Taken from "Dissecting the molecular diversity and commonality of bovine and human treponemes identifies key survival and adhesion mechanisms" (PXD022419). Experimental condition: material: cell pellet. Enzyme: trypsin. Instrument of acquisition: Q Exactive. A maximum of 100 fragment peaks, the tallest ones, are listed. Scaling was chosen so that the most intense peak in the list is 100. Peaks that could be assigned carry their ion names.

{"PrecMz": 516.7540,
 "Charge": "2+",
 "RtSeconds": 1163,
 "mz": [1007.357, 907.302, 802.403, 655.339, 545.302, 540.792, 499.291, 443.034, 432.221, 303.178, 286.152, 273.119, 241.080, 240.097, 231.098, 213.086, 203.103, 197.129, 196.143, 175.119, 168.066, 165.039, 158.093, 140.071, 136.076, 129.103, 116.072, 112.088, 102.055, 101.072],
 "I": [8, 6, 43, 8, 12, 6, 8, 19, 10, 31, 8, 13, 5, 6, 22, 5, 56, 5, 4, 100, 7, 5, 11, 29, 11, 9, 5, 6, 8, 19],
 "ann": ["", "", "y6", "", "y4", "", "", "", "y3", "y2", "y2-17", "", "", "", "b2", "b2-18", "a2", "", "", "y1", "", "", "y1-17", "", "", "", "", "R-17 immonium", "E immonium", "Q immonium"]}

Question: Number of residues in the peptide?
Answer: Number of residues: 8.

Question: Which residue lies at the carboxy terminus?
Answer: R (arginine).

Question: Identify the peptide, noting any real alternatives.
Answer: TEEQLEQR
Conf.: 99%
Not ruled out: none found